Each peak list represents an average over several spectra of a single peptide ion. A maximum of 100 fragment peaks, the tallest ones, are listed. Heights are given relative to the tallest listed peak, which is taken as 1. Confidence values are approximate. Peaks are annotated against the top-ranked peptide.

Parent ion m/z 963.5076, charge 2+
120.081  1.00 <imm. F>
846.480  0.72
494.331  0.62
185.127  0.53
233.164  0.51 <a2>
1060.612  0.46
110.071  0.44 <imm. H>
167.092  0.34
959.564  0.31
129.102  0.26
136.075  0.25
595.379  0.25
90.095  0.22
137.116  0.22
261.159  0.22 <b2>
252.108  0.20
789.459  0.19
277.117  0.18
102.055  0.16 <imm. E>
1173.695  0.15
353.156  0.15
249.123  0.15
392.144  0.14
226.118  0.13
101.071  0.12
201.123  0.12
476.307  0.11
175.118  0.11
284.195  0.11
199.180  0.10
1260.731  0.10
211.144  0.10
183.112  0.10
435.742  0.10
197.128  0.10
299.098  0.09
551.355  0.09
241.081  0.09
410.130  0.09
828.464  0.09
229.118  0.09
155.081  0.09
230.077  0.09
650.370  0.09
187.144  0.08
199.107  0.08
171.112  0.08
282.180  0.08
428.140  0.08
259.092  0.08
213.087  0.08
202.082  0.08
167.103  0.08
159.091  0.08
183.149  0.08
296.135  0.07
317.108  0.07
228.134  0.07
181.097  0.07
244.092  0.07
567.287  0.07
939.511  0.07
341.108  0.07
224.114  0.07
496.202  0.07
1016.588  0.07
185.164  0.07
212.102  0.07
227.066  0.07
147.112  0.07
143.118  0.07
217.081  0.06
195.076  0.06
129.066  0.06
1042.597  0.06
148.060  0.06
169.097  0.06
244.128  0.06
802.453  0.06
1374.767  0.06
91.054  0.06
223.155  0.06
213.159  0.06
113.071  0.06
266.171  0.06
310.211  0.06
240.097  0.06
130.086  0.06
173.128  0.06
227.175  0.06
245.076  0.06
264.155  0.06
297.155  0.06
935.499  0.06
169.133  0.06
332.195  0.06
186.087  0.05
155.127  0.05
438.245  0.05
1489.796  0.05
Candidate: IFEDNSLTIGH[+57.0215]TPLVR[+57.0215]
Probability correct: 40%
Close rivals: IFED[+57.0215]NSLTIGHTPLVR[+57.0215], 10%; IFE[+57.0215]DNSLTIGHTPLVR[+57.0215], 10%; another sequence or form, 40%

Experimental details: Origin (species): Escherichia coli. The experiment used HCD for fragmentation.